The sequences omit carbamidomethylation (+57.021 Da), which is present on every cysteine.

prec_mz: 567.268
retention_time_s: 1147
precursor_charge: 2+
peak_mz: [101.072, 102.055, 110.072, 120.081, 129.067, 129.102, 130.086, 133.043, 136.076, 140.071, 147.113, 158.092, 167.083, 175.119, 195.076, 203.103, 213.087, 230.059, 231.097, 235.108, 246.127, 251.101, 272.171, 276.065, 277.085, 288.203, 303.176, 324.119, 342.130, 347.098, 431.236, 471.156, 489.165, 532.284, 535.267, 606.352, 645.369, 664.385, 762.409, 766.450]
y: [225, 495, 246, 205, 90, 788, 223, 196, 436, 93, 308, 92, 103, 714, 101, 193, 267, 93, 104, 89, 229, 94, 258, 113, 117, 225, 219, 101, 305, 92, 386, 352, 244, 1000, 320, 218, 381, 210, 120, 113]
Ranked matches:
  (-17.03)-QTEM(+15.99)LTQQR 99%
Mods: cyclisation to pyroglutamate on the N-terminus and oxidation on M4; Molecular formula: C45H76N14O18S; Monoisotopic mass: 1132.5183 Da; Explained intensity: 55%; Backbone bonds with an ion: 7 of 8; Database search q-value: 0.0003; Protein: Disks large homolog 5 (DLG5, Q8TDM6); Position in protein: 351-359; Species: Homo sapiens; Observed mass: 1132.521 Da
Interpreted peaks:
- 175.119: y1
- 303.176: y2
- 431.236: y3
- 532.284: y4
- 645.369: y5
- 213.087: b2
- 342.130: b3
- 489.165: b4
- 158.092: y1-NH3
- 195.076: b2-H2O
- 324.119: b3-H2O
- 471.156: b4-H2O
- 535.267: p-CH4SO(2+)
- 203.103: int. TE-CO
- 231.097: int. TE
- 277.085: int. EM(+15.99)
- 101.072: Q immonium
- 102.055: E immonium

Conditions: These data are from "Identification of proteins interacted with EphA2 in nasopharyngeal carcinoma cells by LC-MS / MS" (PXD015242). Species sampled: Homo sapiens. The digest was prepared with trypsin. Instrument: Q Exactive; fragmentation: HCD.